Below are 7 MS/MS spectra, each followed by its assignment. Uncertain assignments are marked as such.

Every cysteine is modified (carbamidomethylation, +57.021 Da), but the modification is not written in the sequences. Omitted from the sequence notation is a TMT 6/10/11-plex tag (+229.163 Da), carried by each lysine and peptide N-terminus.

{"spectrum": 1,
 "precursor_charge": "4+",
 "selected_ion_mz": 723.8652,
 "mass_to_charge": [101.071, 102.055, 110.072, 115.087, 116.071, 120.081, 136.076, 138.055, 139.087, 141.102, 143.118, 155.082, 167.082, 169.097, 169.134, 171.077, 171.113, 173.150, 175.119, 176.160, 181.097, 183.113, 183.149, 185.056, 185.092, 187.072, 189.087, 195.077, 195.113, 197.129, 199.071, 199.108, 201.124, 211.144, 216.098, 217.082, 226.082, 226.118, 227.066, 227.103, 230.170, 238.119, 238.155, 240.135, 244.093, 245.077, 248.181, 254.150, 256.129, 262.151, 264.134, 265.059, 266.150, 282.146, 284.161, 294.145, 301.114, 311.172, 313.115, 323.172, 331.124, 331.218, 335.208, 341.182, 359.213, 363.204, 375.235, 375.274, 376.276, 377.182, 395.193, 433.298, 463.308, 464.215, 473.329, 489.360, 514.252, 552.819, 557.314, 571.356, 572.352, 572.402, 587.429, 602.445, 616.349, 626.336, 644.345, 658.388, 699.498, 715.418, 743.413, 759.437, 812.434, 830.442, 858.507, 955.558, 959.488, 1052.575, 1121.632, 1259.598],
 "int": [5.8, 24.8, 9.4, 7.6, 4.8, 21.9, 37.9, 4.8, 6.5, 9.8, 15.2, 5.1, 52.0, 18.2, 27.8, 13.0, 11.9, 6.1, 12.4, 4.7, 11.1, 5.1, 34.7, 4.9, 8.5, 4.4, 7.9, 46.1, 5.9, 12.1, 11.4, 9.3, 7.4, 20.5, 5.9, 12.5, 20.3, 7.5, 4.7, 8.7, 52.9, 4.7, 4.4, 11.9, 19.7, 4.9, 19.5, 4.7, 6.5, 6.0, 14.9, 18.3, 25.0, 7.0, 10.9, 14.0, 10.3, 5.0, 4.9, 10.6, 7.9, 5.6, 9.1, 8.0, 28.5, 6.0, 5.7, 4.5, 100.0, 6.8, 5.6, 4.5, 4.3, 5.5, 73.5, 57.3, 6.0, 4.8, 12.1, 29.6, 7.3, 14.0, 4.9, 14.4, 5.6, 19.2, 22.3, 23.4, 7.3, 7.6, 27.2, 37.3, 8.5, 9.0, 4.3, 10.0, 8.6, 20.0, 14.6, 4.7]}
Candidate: EPTSVSENEGISTIPS(ph)PVTSPVLSR, probable; EPTSVSENEGIS(ph)TIPSPVTSPVLSR, outside chance
Modified residues: phosphorylation on S16 | Error: -1.8 ppm | Bond coverage: 15 of 24
Fragment matches (best match): intact tag at 230.170, y7 at 759.437, y5 at 571.356, b1 at 359.213, b5 at 743.413, immonium E at 102.055, y6 at 658.388, b4 at 644.345, b4-H2O at 626.336, y11-H3PO4 at 1121.632, y1 at 175.119, b3 at 557.314, y9 at 955.558, b6 at 830.442, b7 at 959.488, b6-H2O at 812.434, a5 at 715.418, y5 isotope at 572.352, y2 at 262.151, y3 at 375.235, a4 at 616.349, a1 at 331.218, b10 at 1259.598, y8 at 858.507

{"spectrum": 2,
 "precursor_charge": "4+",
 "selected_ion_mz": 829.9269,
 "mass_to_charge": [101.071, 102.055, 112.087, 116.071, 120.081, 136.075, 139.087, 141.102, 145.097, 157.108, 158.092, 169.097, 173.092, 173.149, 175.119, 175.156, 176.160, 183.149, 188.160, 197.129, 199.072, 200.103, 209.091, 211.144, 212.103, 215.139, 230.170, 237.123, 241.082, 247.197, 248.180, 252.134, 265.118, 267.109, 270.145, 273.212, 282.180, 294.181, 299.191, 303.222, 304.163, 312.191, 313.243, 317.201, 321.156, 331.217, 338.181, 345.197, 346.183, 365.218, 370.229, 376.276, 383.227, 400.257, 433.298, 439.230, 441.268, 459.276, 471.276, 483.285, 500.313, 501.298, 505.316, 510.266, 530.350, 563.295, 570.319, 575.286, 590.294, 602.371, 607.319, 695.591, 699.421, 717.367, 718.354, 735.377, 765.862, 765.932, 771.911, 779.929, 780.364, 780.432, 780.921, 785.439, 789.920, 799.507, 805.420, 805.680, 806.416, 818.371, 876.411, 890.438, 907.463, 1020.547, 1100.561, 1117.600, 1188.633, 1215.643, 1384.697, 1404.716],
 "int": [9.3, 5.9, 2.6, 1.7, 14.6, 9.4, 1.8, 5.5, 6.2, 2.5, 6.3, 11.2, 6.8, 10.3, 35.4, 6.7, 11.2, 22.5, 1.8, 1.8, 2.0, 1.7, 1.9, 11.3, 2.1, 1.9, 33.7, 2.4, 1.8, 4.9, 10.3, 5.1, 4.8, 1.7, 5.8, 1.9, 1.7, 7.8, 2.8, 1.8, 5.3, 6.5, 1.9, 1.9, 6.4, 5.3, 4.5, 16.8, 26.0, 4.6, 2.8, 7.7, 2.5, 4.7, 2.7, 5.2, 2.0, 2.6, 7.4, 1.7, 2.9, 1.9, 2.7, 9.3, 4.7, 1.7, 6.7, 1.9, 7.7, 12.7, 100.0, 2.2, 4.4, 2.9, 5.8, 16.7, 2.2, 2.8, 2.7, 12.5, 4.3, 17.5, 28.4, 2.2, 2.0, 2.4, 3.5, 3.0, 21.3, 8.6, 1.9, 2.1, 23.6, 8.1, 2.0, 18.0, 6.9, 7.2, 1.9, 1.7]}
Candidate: not identified

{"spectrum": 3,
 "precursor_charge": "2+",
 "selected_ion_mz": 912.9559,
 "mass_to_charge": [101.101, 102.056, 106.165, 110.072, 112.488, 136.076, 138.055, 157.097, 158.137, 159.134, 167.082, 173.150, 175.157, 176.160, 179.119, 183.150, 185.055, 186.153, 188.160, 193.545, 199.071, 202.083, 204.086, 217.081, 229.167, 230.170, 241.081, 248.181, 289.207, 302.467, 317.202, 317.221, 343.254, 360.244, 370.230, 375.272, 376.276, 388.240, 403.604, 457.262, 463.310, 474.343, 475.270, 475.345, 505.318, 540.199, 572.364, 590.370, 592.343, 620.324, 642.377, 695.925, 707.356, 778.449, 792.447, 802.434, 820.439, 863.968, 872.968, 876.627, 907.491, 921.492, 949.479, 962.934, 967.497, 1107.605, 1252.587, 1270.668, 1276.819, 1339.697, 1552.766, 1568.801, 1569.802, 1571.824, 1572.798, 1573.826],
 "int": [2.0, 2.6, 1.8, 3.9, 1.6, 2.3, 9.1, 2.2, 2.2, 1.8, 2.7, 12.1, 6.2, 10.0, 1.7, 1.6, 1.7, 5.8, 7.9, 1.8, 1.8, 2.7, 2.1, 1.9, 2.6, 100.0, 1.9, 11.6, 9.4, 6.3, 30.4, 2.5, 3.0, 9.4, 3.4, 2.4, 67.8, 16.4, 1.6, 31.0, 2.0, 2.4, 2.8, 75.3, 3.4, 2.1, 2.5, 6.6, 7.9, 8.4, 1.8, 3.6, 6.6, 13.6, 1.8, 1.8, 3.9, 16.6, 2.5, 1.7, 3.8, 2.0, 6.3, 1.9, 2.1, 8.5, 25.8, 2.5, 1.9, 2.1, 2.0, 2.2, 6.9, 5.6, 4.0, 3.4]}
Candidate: SAS(ph)YSLESTDVK, probable
Modified residues: phosphorylation on S3 | Error: +0.7 ppm | Bond coverage: 9 of 11
Fragment matches: intact tag at 230.170, y2 at 475.345, y1 at 376.276, b3-H3PO4 at 457.262, b1 at 317.202, b10-H3PO4 at 1252.587, parent-H3PO4++ at 863.968, b2 at 388.240, y5 at 778.449, a2 at 360.244, a1 at 289.207, y8 at 1107.605, b4-H3PO4 at 620.324, b5-H3PO4 at 707.356, y3 at 590.370, b7-H3PO4 at 949.479, b6-H3PO4 at 820.439, y6 at 907.491, b2-H2O at 370.230, immonium E at 102.056, y9 at 1270.668, y3-H2O at 572.364, immonium Y at 136.076, y10-H3PO4 at 1339.697, int(ES) at 217.081, int(ES-H2O) at 199.071

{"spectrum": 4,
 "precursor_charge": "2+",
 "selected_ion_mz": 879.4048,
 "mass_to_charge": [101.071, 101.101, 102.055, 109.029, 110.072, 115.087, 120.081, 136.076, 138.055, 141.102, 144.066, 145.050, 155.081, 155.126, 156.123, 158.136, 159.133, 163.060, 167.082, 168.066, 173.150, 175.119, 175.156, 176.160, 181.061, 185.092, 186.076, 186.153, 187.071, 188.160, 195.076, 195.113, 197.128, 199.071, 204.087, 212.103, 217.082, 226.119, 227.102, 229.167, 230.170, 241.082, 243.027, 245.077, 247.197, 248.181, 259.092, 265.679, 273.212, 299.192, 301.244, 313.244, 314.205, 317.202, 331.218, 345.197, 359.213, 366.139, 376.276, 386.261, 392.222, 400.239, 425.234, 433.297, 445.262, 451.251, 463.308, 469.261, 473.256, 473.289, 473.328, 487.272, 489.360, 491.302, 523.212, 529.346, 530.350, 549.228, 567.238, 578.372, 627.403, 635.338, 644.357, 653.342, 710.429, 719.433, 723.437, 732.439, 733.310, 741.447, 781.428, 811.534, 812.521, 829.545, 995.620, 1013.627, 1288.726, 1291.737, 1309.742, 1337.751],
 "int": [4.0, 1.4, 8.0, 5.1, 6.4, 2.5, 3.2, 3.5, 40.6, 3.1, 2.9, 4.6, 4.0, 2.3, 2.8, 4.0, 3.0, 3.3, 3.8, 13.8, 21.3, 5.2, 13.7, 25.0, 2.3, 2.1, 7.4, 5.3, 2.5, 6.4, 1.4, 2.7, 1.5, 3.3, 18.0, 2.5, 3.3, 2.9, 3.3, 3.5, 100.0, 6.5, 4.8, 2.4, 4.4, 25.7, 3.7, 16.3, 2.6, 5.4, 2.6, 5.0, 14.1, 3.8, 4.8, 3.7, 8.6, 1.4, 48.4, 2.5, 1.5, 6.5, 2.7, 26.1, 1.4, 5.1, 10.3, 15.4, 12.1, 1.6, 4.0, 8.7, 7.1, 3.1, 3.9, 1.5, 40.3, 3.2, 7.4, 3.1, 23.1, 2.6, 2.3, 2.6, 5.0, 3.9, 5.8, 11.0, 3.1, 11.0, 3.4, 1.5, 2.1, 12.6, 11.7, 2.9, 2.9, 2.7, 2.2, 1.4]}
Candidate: none found

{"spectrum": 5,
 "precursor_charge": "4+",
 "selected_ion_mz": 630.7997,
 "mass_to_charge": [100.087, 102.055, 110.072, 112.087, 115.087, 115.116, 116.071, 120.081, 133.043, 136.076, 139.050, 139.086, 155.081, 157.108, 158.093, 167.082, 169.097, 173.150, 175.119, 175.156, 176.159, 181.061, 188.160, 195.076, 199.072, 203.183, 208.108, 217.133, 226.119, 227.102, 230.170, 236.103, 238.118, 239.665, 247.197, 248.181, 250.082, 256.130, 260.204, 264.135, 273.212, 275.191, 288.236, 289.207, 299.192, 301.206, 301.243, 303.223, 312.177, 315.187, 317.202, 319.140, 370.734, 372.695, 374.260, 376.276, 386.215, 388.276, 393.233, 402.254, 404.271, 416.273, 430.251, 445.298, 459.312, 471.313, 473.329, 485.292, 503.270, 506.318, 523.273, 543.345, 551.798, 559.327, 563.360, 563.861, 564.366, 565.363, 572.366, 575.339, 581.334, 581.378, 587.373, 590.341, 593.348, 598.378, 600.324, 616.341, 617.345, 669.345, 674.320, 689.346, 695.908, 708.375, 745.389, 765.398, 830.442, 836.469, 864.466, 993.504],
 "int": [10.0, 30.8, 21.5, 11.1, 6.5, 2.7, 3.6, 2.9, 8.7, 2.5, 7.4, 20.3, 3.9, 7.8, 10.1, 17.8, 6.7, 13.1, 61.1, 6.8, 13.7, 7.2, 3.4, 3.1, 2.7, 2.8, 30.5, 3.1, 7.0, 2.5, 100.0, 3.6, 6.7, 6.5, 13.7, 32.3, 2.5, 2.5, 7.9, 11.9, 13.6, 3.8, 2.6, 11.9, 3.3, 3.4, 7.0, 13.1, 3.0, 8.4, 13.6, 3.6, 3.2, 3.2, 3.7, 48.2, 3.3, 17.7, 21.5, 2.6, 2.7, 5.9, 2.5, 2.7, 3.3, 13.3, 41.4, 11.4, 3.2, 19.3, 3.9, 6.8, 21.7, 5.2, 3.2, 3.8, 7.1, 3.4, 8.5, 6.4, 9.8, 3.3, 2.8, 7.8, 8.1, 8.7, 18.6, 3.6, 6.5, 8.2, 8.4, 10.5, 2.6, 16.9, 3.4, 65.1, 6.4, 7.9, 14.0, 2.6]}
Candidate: YISDGVECS(ph)PPASPARPNHR via the M+1 peak, secure
Modified residues: phosphorylation on S9 | Bond coverage: 13 of 19
Fragment matches: intact tag at 230.170, b5 at 765.398, y1 at 175.119, immonium E at 102.055, y10++ at 551.798, immonium H at 110.072, b1 at 393.233, b2 at 506.318, y11++ at 600.324, b4 at 708.375, b6 at 864.466, immonium R-NH3 at 112.087, y1-NH3 at 158.093, immonium C(cam) at 133.043, b3 at 593.348, a6 at 836.469, y1-H2O at 157.108, int(PAS-H2O) at 238.118, y7-NH3 at 830.442, b3-H2O at 575.339, y4 at 523.273, y9++ at 503.270, y2 at 312.177, b7 at 993.504, int(PAS) at 256.130, immonium Y at 136.076

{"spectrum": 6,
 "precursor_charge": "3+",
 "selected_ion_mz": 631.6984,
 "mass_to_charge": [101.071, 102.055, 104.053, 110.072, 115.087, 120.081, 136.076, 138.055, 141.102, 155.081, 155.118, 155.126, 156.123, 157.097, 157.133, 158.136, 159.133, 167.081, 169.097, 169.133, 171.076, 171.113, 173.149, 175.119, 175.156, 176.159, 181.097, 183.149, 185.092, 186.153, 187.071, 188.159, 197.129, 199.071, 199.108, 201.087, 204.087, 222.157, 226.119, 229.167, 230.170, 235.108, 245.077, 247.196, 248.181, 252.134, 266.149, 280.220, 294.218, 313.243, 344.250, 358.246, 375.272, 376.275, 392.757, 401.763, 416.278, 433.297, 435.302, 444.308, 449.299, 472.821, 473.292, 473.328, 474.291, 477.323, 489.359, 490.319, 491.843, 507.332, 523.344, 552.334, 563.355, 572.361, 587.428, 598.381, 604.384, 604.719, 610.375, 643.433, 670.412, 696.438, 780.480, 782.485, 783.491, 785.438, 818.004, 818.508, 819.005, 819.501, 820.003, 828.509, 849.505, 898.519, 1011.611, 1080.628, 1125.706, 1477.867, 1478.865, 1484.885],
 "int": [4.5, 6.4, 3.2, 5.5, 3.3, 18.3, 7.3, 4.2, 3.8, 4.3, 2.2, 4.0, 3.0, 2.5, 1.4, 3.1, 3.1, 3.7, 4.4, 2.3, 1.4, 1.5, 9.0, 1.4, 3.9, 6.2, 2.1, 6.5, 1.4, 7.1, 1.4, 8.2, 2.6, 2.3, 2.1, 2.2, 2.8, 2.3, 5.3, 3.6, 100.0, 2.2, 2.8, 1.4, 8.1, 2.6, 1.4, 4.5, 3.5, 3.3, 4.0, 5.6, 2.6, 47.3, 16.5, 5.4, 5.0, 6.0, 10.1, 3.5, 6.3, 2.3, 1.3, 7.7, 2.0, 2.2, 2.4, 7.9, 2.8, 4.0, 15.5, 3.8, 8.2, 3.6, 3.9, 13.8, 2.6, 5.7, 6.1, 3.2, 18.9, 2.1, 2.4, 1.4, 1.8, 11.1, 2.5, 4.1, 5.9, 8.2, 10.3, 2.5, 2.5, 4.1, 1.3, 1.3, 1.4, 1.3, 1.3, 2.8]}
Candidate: KQS(ph)IIDFFK, secure
Modified residues: phosphorylation on S3 | Error: -2.5 ppm | Bond coverage: 8 of 8
Fragment matches: intact tag at 230.170, y1 at 376.275, y3 at 670.412, immonium F at 120.081, b3-H3PO4++ at 392.757, y2 at 523.344, y4 at 785.438, b6-H3PO4++ at 563.355, b4-H3PO4++ at 449.299, b2++ at 358.246, immonium Q at 101.071, y5 at 898.519, b1 at 587.428, b1++ at 294.218, b6-H3PO4 at 1125.706, y7-H3PO4 at 1080.628, y6 at 1011.611

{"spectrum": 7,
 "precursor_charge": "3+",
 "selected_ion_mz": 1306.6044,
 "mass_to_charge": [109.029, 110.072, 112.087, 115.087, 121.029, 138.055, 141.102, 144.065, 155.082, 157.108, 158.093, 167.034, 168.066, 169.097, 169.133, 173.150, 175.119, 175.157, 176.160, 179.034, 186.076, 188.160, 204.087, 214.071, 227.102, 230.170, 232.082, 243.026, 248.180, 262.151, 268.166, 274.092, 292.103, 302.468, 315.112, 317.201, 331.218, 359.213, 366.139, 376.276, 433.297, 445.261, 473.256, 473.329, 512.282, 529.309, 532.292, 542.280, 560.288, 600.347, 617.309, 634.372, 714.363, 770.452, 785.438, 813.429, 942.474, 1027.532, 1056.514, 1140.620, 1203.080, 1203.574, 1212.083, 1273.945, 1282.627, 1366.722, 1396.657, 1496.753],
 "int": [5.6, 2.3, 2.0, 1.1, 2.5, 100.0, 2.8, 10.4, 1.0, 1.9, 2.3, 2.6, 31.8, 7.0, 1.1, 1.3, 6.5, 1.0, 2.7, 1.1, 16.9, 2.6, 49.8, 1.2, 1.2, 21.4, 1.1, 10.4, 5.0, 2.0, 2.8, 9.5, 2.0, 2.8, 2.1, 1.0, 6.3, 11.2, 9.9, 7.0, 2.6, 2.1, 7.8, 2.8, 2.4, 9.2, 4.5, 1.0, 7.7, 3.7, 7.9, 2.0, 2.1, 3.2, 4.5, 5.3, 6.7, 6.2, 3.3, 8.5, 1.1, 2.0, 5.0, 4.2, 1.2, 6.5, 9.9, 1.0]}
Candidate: ENSGPVENGVS(ph)DQEGEEQAREPELPCGLAPAVSR via the M+1 peak, secure
Modified residues: phosphorylation on S11 | Bond coverage: 17 of 33
Fragment matches: intact tag at 230.170, b1 at 359.213, b12-H3PO4 at 1396.657, y5 at 529.309, y11 at 1140.620, b4 at 617.309, b2 at 473.256, b3 at 560.288, b7 at 942.474, y13 at 1366.722, y1 at 175.119, a1 at 331.218, y10 at 1027.532, b6 at 813.429, y22++ at 1212.083, a3 at 532.292, a6 at 785.438, y6 at 600.347, b8 at 1056.514, y8 at 770.452, int(PAV) at 268.166, y5-NH3 at 512.282, y1-NH3 at 158.093, b5 at 714.363, int(PCG) at 315.112, a2 at 445.261, immonium R-NH3 at 112.087, y22-NH3++ at 1203.574, y2 at 262.151, y1-H2O at 157.108, y22-H2O++ at 1203.080, b3-H2O at 542.280

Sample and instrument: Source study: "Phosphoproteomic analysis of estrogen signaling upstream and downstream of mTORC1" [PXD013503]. The biological source of the sample is Homo sapiens. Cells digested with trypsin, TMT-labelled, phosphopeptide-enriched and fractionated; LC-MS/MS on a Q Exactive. Source instrument: Q Exactive.